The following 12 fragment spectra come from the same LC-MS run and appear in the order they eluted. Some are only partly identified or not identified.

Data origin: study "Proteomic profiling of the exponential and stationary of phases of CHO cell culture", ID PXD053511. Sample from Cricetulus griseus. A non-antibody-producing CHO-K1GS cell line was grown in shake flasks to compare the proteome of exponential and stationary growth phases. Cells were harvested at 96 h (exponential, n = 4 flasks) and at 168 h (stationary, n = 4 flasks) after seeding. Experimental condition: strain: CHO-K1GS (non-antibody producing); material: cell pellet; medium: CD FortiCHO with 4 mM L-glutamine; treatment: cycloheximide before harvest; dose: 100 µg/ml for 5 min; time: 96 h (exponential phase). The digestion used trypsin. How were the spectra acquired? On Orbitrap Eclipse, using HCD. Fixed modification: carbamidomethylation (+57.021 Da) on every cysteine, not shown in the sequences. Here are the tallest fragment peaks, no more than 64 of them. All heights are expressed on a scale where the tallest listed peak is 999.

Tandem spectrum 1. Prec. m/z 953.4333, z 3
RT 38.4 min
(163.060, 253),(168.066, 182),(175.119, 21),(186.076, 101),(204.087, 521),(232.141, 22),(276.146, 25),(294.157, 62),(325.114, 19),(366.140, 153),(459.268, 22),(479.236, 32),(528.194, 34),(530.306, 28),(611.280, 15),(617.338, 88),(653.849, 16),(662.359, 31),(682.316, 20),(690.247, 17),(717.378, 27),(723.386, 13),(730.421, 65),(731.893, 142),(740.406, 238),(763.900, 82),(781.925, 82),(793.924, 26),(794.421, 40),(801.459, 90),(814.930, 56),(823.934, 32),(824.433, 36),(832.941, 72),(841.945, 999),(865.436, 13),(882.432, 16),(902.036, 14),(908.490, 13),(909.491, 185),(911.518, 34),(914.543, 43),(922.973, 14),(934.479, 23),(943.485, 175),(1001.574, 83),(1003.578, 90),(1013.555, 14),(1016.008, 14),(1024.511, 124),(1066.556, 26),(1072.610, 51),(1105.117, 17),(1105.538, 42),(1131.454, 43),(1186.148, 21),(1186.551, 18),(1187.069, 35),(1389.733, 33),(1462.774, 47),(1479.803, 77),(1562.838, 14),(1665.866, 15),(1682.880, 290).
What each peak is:
175.119: y1
232.141: y2
459.268: y4
530.306: y5
617.338: y6
730.421: y7
801.459: y8
914.543: y9
1001.574: y10
1072.610: y11
662.359: y13(2+)
294.157: b3
479.236: b5
653.849: y13-NH3(2+)
276.146: b3-H2O
168.066: ox HexNAc-2H2O
186.076: ox HexNAc-H2O
204.087: ox HexNAc
366.140: ox HexHexNAc
528.194: ox Hex2HexNAc
740.406: Y0(2+)
841.945: Y1(2+)
943.485: Y2(2+)
1024.511: Y3(2+)
1105.538: Y4(2+)
1479.803: Y0
1682.880: Y1
Ranking: {"GVHN(HexNAc2Hex6)ASLALSANIGR": "90%"}

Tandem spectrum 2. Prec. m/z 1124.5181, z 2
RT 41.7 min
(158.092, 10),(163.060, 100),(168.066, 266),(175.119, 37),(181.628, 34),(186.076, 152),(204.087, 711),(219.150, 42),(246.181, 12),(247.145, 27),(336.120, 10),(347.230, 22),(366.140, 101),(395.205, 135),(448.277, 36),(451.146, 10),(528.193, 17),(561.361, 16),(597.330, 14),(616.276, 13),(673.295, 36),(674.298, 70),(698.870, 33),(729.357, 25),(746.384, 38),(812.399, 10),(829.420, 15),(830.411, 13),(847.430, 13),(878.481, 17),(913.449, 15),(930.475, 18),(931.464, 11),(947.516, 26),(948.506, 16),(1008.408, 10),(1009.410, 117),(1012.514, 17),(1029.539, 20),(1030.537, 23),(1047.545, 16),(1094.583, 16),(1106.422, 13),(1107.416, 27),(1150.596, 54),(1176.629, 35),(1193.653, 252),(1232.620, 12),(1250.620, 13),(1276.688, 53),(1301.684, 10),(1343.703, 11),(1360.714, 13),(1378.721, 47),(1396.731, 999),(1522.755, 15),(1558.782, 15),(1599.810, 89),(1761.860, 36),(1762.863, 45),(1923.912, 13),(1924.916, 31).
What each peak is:
246.181: y2
347.230: y3
448.277: y4
561.361: y5
947.516: y9
1094.583: y10
247.145: b2
746.384: b7
847.430: b8
1047.545: b10
616.276: b6-NH3
729.357: b7-NH3
829.420: b8-H2O
830.411: b8-NH3
930.475: b9-H2O
1029.539: b10-H2O
219.150: a2
168.066: ox HexNAc-2H2O
186.076: ox HexNAc-H2O
204.087: ox HexNAc
366.140: ox HexHexNAc
528.193: ox Hex2HexNAc
597.330: Y0(2+)
698.870: Y1(2+)
1193.653: Y0
1396.731: Y1
1599.810: Y2
1761.860: Y3
1923.912: Y4
1030.537: b10-H2O isotope
1762.863: Y3 isotope
Ranking: {"VFGSQN(HexNAc2Hex4)LTTVK": "90%"}

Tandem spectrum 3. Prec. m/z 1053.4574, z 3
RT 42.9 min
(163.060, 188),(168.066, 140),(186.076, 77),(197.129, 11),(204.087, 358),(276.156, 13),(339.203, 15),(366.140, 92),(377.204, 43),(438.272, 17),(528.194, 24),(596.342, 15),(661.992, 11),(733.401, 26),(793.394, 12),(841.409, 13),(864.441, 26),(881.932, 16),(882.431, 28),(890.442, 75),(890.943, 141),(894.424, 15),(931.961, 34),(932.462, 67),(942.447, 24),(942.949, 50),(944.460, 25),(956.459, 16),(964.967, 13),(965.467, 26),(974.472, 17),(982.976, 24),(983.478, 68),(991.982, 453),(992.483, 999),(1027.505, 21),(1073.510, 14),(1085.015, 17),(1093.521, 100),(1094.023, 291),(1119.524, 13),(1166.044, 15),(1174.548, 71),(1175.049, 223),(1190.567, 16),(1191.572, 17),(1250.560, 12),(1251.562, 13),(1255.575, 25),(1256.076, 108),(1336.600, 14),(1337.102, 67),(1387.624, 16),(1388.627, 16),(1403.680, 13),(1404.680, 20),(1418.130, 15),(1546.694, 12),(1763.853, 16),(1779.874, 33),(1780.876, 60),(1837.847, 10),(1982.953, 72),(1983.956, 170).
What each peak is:
276.156: y2
377.204: y3
1255.575: y10
197.129: b2
438.272: b4
596.342: b6
733.401: b7
864.441: b8
1027.505: b9
1190.567: b10
1403.680: b12
168.066: ox HexNAc-2H2O
186.076: ox HexNAc-H2O
204.087: ox HexNAc
366.140: ox HexHexNAc
528.194: ox Hex2HexNAc
890.442: Y0(2+)
991.982: Y1(2+)
1093.521: Y2(2+)
1174.548: Y3(2+)
1336.600: Y5(2+)
1779.874: Y0
1982.953: Y1
339.203: int(PLQ)
890.943: Y0(2+) isotope
992.483: Y1(2+) isotope
1191.572: b10 isotope
1404.680: b12 isotope
1780.876: Y0 isotope
Ranking: {"VPLQSAHMYYN(HexNAc2Hex6)VTEK": "90%"}

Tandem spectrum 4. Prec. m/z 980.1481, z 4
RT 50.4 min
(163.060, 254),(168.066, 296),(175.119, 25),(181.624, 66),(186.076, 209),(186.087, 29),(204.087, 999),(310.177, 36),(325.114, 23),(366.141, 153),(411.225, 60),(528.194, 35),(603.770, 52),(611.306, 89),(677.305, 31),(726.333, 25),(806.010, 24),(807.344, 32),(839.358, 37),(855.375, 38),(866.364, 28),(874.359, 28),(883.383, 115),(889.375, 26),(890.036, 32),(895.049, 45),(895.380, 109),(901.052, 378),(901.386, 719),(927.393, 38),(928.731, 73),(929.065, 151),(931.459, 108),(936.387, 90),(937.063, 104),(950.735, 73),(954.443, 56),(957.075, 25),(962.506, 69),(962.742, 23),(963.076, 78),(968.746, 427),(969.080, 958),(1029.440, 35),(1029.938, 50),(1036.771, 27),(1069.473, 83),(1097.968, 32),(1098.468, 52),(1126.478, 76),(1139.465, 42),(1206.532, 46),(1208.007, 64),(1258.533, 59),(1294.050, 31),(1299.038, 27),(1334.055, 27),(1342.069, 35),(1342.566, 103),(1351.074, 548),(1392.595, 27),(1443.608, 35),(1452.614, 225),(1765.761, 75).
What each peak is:
310.177: y2
411.225: y3
611.306: y5
726.333: y6
855.375: y7
954.443: y8
1069.473: y9
1206.532: y10
603.770: y10(2+)
677.305: y11(2+)
1765.761: y15
883.383: y15(2+)
1029.440: y17(2+)
1097.968: y18(2+)
1126.478: y19(2+)
1208.007: y20(2+)
1258.533: y21(2+)
839.358: y21(3+)
1294.050: y22(2+)
186.087: b2
807.344: b7
936.387: b8
874.359: b15(2+)
168.066: ox HexNAc-2H2O
186.076: ox HexNAc-H2O
204.087: ox HexNAc
366.141: ox HexHexNAc
528.194: ox Hex2HexNAc
901.052: Y0(3+)
968.746: Y1(3+)
1351.074: Y0(2+)
1452.614: Y1(2+)
901.386: Y0(3+) isotope
969.080: Y1(3+) isotope
1029.938: y17(2+) isotope
1098.468: y18(2+) isotope
Ranking: {"N(HexNAc2Hex5)ATYGHYEPGEEFHDVEDAETYK": "90%"}

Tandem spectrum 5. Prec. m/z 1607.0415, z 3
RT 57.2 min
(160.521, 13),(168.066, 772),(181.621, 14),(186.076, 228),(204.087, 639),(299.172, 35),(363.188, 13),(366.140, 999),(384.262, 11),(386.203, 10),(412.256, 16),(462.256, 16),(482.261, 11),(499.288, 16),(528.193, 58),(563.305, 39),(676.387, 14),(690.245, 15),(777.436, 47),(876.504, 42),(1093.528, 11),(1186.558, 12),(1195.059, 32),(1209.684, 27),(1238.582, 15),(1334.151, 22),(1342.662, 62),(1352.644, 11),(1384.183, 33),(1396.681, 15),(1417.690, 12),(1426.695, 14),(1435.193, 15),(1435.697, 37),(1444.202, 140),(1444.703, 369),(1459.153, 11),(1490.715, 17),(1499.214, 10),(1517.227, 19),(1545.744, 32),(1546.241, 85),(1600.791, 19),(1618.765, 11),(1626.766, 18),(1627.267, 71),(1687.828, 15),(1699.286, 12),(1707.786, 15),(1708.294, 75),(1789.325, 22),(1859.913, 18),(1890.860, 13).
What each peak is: no ion series assigned
Ranking: unassigned

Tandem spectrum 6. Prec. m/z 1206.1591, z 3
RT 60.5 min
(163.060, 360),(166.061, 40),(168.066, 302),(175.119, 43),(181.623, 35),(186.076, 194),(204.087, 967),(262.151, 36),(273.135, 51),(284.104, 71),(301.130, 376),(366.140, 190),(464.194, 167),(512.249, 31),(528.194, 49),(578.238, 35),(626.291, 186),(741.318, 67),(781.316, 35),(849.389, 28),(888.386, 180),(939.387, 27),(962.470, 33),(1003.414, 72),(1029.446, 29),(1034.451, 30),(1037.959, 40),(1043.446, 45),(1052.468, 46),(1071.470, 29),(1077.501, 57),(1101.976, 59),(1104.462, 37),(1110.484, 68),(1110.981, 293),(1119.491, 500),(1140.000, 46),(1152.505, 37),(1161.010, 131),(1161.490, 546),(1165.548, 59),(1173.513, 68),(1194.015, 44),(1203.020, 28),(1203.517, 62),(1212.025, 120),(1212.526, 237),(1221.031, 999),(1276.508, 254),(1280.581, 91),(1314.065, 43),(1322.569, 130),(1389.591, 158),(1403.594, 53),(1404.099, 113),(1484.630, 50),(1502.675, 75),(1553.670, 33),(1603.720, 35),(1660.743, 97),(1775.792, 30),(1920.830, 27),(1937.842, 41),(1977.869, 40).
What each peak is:
175.119: y1
262.151: y2
512.249: y4
626.291: y5
741.318: y6
888.386: y7
1003.414: y8
1104.462: y9
1161.490: y10
1276.508: y11
1389.591: y12
1502.675: y13
1603.720: y14
1660.743: y15
1937.842: y17
1037.959: y18(2+)
301.130: b2
464.194: b3
578.238: b4
849.389: b7
962.470: b8
1077.501: b9
1920.830: y17-NH3
1029.446: y18-NH3(2+)
273.135: a2
168.066: ox HexNAc-2H2O
186.076: ox HexNAc-H2O
204.087: ox HexNAc
366.140: ox HexHexNAc
528.194: ox Hex2HexNAc
1119.491: Y0(2+)
1221.031: Y1(2+)
1322.569: Y2(2+)
1403.594: Y3(2+)
1484.630: Y4(2+)
1404.099: Y3(2+) isotope
Ranking: {"YHYN(HexNAc2Hex6)GTLLDGTDFDNSYSR": "90%"}

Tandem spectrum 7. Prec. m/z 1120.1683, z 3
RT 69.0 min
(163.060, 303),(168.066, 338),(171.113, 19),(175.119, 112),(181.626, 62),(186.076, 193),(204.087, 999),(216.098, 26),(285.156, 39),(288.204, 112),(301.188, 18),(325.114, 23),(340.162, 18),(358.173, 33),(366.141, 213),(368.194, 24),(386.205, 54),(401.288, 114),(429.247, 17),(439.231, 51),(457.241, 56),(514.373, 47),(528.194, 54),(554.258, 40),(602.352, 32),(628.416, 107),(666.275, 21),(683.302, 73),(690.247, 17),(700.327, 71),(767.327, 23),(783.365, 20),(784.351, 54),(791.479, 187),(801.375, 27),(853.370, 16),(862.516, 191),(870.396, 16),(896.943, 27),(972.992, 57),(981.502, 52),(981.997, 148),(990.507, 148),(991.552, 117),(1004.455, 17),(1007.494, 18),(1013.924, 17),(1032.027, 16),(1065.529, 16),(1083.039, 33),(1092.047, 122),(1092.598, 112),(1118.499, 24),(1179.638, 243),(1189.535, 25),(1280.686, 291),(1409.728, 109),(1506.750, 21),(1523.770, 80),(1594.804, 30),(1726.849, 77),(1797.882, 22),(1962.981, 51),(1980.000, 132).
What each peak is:
175.119: y1
288.204: y2
401.288: y3
514.373: y4
628.416: y5
791.479: y6
862.516: y7
991.552: y8
1092.598: y9
1179.638: y10
1280.686: y11
1409.728: y12
1523.770: y13
1594.804: y14
171.113: b2
285.156: b3
386.205: b4
457.241: b5
700.327: b7
801.375: b8
1118.499: b11
1189.535: b12
1506.750: y13-NH3
896.943: y16-NH3(2+)
368.194: b4-H2O
439.231: b5-H2O
554.258: b6-NH3
683.302: b7-NH3
783.365: b8-H2O
784.351: b8-NH3
870.396: b9-H2O
429.247: a5
168.066: ox HexNAc-2H2O
186.076: ox HexNAc-H2O
204.087: ox HexNAc
366.141: ox HexHexNAc
528.194: ox Hex2HexNAc
990.507: Y0(2+)
1092.047: Y1(2+)
1980.000: Y0
216.098: int(NT)
358.173: int(ANTA)
Ranking: {"VANTAN(HexNAc2Hex6)ETSTEAYNLLLR": "90%"}

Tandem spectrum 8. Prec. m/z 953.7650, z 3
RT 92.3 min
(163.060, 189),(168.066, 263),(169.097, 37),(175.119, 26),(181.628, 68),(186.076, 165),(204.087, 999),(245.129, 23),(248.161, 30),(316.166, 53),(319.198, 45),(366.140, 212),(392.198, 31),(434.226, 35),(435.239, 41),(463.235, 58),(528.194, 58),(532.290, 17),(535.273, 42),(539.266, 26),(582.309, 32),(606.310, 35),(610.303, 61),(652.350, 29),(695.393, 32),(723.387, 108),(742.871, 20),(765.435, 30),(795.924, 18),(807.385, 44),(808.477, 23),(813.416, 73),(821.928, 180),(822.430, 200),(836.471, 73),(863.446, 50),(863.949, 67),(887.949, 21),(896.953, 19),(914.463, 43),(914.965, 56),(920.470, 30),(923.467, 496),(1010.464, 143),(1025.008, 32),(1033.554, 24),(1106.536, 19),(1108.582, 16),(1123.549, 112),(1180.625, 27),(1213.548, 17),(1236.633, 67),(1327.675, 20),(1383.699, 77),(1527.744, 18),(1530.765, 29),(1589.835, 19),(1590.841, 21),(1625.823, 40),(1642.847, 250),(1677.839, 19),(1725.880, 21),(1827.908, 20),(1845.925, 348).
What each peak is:
248.161: y2
319.198: y3
434.226: y4
535.273: y5
606.310: y6
807.385: y8
920.470: y9
1033.554: y10
1180.625: y11
169.097: b2
316.166: b3
463.235: b4
610.303: b5
723.387: b6
836.471: b7
1108.582: b10
435.239: a4
582.309: a5
695.393: a6
808.477: a7
168.066: ox HexNAc-2H2O
186.076: ox HexNAc-H2O
204.087: ox HexNAc
366.140: ox HexHexNAc
528.194: ox Hex2HexNAc
821.928: Y0(2+)
923.467: Y1(2+)
1025.008: Y2(2+)
1642.847: Y0
1845.925: Y1
245.129: int(PF)
392.198: int(PFF)
539.266: int(PFFF)
652.350: int(PFFFL)
765.435: int(PFFFLL)
822.430: Y0(2+) isotope
Ranking: {"APFFFLLSN(HexNAc2Hex5)ATDATK": "90%"}

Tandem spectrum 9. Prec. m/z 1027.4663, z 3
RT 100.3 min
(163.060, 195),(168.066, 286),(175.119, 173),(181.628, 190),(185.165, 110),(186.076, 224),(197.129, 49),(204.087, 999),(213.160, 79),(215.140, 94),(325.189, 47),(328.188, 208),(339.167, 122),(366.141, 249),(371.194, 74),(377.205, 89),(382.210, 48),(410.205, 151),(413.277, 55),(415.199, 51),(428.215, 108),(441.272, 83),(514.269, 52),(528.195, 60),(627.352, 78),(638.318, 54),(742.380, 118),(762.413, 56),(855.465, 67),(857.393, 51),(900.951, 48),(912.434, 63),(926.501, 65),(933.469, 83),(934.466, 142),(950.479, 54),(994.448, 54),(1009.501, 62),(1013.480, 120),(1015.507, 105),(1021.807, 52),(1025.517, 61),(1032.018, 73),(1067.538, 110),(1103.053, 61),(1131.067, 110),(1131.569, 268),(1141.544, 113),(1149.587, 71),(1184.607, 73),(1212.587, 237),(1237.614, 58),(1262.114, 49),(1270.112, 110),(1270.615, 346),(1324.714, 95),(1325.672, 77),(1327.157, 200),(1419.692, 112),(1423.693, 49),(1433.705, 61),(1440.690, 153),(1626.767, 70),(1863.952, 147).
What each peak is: no ion series assigned
Ranking: none found

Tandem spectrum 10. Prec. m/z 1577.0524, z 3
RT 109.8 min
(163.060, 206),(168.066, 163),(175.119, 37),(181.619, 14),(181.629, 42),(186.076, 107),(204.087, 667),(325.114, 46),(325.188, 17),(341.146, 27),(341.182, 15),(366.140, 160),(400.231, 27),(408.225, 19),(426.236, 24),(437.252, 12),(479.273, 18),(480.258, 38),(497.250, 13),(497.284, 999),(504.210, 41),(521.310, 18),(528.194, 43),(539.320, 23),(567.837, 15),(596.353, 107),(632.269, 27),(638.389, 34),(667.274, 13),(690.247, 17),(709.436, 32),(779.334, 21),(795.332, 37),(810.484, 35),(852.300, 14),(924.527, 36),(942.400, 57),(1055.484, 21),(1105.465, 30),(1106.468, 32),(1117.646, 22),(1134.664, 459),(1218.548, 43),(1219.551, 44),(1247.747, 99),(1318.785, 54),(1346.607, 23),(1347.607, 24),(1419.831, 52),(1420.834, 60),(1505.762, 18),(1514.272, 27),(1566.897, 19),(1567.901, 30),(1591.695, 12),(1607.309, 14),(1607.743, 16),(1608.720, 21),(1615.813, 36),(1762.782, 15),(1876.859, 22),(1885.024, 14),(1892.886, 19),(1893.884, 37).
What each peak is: no ion series assigned
Ranking: no confident match

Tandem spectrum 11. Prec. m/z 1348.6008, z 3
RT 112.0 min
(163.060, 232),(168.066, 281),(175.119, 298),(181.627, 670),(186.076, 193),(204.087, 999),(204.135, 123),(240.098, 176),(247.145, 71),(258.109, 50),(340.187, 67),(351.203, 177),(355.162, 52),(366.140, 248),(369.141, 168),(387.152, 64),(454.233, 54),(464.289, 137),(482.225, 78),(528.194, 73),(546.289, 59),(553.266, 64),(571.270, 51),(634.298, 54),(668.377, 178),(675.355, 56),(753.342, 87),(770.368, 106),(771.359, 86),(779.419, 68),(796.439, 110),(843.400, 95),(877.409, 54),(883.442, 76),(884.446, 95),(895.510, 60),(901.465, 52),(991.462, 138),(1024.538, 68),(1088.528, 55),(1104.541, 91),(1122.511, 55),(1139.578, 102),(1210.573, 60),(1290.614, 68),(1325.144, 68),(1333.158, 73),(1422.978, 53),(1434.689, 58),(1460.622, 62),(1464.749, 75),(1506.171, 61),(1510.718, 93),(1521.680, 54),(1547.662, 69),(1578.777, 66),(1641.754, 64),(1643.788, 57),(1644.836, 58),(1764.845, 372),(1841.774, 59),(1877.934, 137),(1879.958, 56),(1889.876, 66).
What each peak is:
204.135: y2
351.203: y3
464.289: y4
668.377: y6
796.439: y7
895.510: y8
1024.538: y9
1139.578: y10
675.355: y12(2+)
1464.749: y13
1578.777: y14
1764.845: y16
1877.934: y17
901.465: b9
1641.754: b16
779.419: y7-NH3
355.162: b4-H2O
770.368: b8-H2O
771.359: b8-NH3
884.446: b9-NH3
168.066: ox HexNAc-2H2O
186.076: ox HexNAc-H2O
204.087: ox HexNAc
366.140: ox HexHexNAc
528.194: ox Hex2HexNAc
1333.158: Y0(2+)
1434.689: Y1(2+)
Ranking: {"GTDVN(HexNAc2Hex6)TTVIGENDPIDEVQGFLFGK": "90%"}

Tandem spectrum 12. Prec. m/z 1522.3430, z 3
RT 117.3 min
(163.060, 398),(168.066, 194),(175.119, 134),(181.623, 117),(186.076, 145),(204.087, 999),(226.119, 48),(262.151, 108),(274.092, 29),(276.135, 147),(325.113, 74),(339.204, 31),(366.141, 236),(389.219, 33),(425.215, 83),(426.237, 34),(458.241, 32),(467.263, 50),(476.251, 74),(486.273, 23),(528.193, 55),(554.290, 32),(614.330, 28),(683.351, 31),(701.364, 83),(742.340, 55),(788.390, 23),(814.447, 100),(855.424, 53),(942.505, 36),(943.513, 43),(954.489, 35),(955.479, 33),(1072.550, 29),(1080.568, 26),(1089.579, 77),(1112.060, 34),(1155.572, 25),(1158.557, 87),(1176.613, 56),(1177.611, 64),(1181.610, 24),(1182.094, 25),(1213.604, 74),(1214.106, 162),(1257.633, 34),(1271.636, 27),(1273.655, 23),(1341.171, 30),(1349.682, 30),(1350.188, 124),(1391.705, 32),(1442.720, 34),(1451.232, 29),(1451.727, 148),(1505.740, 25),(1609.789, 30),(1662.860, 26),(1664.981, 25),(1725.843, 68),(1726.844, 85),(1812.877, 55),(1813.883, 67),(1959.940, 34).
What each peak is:
175.119: y1
262.151: y2
425.215: y3
1609.789: y14
1112.060: y19(2+)
1155.572: y20(2+)
276.135: b2
389.219: b3
476.251: b4
701.364: b6
814.447: b7
942.505: b8
1089.579: b9
1176.613: b10
1273.655: b11
1505.740: y13-NH3
458.241: b4-H2O
683.351: b6-H2O
1072.550: b9-NH3
168.066: ox HexNAc-2H2O
186.076: ox HexNAc-H2O
204.087: ox HexNAc
366.141: ox HexHexNAc
528.193: ox Hex2HexNAc
1349.682: Y0(2+)
1451.232: Y1(2+)
226.119: int(PQ)
339.204: int(PQL)
426.237: int(QISP)
467.263: int(PQLQ)
614.330: int(PQLQF)
943.513: b8 isotope
1177.611: b10 isotope
Ranking: {"FQISPQLQFSPEEVLGM(ox)VLNYSR with an N-glycan of about 1867 Da, composition not settled": "90%"}